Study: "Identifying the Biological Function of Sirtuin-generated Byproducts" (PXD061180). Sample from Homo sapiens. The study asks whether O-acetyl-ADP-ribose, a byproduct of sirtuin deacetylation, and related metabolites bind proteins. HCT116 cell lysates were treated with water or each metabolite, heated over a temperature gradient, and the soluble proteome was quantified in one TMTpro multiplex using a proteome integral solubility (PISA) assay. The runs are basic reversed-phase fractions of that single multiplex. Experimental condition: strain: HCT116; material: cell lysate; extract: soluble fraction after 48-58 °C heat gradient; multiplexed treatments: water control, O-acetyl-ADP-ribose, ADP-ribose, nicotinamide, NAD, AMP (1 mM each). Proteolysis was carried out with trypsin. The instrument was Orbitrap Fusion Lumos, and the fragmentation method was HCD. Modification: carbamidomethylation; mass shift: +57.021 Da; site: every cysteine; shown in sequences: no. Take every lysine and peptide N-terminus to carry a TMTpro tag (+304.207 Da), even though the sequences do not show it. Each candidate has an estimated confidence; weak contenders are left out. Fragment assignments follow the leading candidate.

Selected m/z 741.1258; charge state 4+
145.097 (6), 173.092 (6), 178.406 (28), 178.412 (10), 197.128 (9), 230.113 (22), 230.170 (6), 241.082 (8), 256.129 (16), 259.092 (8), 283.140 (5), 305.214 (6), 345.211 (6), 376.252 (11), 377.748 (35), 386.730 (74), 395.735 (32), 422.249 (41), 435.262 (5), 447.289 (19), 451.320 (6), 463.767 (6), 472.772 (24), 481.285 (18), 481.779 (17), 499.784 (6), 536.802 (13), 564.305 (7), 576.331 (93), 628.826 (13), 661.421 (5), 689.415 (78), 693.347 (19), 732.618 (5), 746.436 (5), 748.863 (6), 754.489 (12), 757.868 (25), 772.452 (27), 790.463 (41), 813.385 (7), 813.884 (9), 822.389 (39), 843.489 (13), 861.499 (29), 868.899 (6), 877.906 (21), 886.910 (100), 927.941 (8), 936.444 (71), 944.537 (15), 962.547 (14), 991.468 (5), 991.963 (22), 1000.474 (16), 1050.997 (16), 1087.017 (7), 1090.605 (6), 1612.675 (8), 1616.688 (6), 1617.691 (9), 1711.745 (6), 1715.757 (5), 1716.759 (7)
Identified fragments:
y(1): 451.320
y(3): 754.489
y(3) 2+: 377.748
y(4) 2+: 435.262
y(5) 2+: 499.784
y(6) 2+: 564.305
y(7) 2+: 628.826
y(8) 2+: 693.347
y(9) 2+: 757.868
y(10) 2+: 822.389
y(11) 2+: 886.910
y(12) 2+: 936.444
y(13) 2+: 1000.474
y(14) 2+: 1050.997
b(1): 376.252
b(2): 447.289
b(3): 576.331
b(4): 689.415
b(5): 790.463
b(6): 861.499
b(7): 962.547
b(8): 1090.605
y(9)-H2O 2+: 748.863
y(10)-H2O 2+: 813.385
y(11)-H2O 2+: 877.906
y(13)-H2O 2+: 991.468
y(13)-NH3 2+: 991.963
b(5)-H2O: 772.452
b(6)-H2O: 843.489
b(7)-H2O: 944.537
a(4): 661.421
internal TA-CO: 145.097
internal TA: 173.092
internal TQ: 230.113
internal EE-H2O: 241.082
internal EE: 259.092
tag ion: 305.214
y(10)-H2O 2+ isotope: 813.884
Peptide: AAELTATQVEEEEEEEDFRK [secure, 99%]
Mods: only the fixed ones | Elemental formula: C114[13C]14H203N27[15N]4O48 | Calculated monoisotopic mass: 2960.4748 Da | Mass error: -0.2 ppm | Backbone bonds with an ion: 18 of 19 | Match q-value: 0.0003 | Protein: WD repeat and HMG-box DNA-binding protein 1 (WDHD1, O75717) | Organism: Homo sapiens | Precursor neutral mass: 2960.474 Da